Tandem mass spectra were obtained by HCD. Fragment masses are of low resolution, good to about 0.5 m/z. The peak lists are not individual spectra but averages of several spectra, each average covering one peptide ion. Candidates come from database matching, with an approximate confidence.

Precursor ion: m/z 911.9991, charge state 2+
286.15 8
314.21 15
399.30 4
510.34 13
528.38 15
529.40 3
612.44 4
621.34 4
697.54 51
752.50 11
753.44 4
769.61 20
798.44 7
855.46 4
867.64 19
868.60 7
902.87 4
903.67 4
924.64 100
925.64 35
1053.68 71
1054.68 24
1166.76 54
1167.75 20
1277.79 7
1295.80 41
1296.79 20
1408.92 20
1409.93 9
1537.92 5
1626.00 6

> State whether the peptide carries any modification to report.
No reportable modification.

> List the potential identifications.
* TPSELELEGVAPVVNLR (confidence 0.99)

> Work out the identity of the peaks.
[(286.15, "b3"), (510.34, "b5-H2O"), (528.38, "b5"), (529.40, "b5 isotope"), (697.54, "y6"), (752.50, "b7-H2O"), (769.61, "y14++"), (867.64, "y8"), (868.60, "y8 isotope"), (902.87, "precursor-H2O++"), (924.64, "y9"), (925.64, "y9 isotope"), (1053.68, "y10"), (1054.68, "y10 isotope"), (1166.76, "y11"), (1167.75, "y11 isotope"), (1277.79, "y12-H2O"), (1295.80, "y12"), (1296.79, "y12 isotope"), (1408.92, "y13"), (1409.93, "y13 isotope"), (1537.92, "y14")]

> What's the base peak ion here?
m/z: 924.64 | Ion: y9 | Description: the last 9 residues (GVAPVVNLR), charge 1+

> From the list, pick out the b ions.
b3 and b5.

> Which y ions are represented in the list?
y6, y8, y9, y10, y11, y12, y13 and y14.